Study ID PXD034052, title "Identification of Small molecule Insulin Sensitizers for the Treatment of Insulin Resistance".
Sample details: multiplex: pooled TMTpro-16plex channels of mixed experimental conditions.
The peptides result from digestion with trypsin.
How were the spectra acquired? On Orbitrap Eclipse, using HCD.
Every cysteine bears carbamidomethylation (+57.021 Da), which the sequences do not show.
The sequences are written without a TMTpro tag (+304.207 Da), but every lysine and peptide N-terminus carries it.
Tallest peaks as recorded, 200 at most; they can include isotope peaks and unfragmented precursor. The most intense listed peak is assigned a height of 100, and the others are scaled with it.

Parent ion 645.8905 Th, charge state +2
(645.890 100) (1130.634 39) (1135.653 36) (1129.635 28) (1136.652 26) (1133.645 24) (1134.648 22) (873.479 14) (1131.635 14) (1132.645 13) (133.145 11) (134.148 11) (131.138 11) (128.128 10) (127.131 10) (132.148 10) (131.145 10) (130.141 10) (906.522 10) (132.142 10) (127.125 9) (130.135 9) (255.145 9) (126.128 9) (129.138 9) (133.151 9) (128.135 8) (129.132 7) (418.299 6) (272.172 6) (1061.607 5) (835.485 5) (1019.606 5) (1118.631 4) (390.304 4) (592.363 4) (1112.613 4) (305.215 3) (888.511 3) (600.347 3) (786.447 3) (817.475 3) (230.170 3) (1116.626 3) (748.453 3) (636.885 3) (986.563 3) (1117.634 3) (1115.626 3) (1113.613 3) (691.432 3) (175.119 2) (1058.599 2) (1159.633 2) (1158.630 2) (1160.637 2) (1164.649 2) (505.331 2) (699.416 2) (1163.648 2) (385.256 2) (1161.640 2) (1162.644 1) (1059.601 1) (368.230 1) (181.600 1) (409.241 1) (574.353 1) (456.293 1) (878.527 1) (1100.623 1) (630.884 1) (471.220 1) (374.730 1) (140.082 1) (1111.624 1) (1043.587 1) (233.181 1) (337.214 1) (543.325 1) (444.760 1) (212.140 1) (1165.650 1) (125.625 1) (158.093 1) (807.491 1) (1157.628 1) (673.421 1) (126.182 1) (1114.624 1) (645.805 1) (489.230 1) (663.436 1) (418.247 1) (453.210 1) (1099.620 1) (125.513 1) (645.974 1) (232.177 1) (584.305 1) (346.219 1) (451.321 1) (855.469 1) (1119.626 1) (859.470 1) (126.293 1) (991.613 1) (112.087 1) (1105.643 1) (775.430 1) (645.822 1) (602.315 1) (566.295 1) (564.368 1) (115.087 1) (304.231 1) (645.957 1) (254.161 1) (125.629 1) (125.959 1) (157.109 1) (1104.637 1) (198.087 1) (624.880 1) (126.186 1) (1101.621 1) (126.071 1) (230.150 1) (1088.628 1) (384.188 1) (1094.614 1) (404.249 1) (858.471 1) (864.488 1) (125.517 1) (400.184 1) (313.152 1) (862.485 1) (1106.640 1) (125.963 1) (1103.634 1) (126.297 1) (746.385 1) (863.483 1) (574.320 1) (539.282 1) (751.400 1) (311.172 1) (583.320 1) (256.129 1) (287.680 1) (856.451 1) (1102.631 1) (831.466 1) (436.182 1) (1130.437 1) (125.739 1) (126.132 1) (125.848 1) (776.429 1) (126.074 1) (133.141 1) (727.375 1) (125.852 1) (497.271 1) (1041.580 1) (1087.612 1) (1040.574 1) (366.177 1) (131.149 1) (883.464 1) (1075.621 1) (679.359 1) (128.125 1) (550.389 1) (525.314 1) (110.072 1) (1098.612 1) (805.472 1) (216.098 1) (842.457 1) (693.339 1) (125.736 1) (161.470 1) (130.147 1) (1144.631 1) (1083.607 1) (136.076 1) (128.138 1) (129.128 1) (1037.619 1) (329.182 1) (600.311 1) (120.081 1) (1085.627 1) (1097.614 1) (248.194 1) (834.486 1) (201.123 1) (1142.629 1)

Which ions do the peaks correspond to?
* 112.087 = imm. R-NH3
* 126.128 = tag reporter
* 126.132 = tag reporter
* 127.125 = tag reporter
* 127.131 = tag reporter
* 128.125 = tag reporter
* 128.128 = tag reporter
* 128.135 = tag reporter
* 128.138 = tag reporter
* 129.128 = tag reporter
* 129.132 = tag reporter
* 129.138 = tag reporter
* 130.135 = tag reporter
* 130.141 = tag reporter
* 130.147 = tag reporter
* 131.138 = tag reporter
* 131.145 = tag reporter
* 131.149 = tag reporter
* 132.142 = tag reporter
* 132.148 = tag reporter
* 133.141 = tag reporter
* 133.145 = tag reporter
* 133.151 = tag reporter
* 134.148 = tag reporter
* 157.109 = y1-H2O
* 158.093 = y1-NH3
* 175.119 = y1
* 198.087 = internal GSA-H2O
* 216.098 = internal GSA
* 254.161 = y2-H2O
* 255.145 = y2-NH3
* 272.172 = y2
* 305.215 = tag ion
* 329.182 = internal GSAL
* 368.230 = y3-NH3
* 385.256 = y3
* 390.304 = a1
* 418.299 = b1
* 456.293 = y4
* 505.331 = b2
* 525.314 = y5-H2O
* 543.325 = y5
* 564.368 = a3
* 574.353 = b3-H2O
* 583.320 = y6-NH3
* 592.363 = b3
* 600.347 = y6
* 636.885 = precursor-H2O²⁺
* 645.890 = precursor²⁺
* 663.436 = a4
* 673.421 = b4-H2O
* 691.432 = b4
* 699.416 = y7
* 748.453 = b5
* 786.447 = y8
* 807.491 = a6
* 817.475 = b6-H2O
* 835.485 = b6
* 855.469 = y9-H2O
* 856.451 = y9-NH3
* 873.479 = y9
* 878.527 = a7
* 888.511 = b7-H2O
* 906.522 = b7
* 991.613 = a8
* 1019.606 = b8

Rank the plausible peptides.
ISSVGSALPR (confidence 99%)